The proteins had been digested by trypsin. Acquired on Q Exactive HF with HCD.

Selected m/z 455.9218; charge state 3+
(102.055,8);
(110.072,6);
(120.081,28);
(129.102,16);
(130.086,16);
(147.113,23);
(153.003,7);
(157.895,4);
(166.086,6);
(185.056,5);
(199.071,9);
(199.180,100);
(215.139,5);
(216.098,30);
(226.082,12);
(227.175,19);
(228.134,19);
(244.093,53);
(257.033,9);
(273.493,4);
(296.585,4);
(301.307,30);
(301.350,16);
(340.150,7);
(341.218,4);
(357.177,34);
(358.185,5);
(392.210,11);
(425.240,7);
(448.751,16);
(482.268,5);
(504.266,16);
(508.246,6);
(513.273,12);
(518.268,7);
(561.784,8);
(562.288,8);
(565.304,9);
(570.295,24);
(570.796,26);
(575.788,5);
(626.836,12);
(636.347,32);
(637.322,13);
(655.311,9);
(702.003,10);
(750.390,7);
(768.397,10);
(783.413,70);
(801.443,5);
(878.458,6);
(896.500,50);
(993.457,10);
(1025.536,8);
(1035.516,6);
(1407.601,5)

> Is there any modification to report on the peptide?
None to report.

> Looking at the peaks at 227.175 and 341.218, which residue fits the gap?
Observed 114.043, residue mass 114.043, matched to asparagine (N).

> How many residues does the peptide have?
11 residues in total.

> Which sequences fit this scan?
LLNELFARFDK (near certain)

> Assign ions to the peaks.
Imm-E = 102.055 | Imm-F = 120.081 | y1-H2O = 129.102 | y1-NH3 = 130.086 | y1 = 147.113 | a2 = 199.180 | internal-NE-CO = 216.098 | internal-NE-H2O = 226.082 | b2 = 227.175 | internal-LN = 228.134 | internal-NE = 244.093 | b3 = 341.218 | internal-LNE = 357.177 | y6^2 = 392.210 | y7^2 = 448.751 | y8-H2O^2 = 504.266 | y8^2 = 513.273 | y9-NH3^2 = 561.784 | y9-NH3^2 isotope = 562.288 | y4 = 565.304 | y9^2 = 570.295 | y9^2 isotope = 570.796 | y10^2 = 626.836 | y5 = 636.347 | y6 = 783.413 | b7 = 801.443 | y7 = 896.500 | y8 = 1025.536

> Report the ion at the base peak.
It is a2 at m/z 199.180: the first 2 residues (LL), charge 1+, minus CO.

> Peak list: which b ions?
b2, b3 and b7.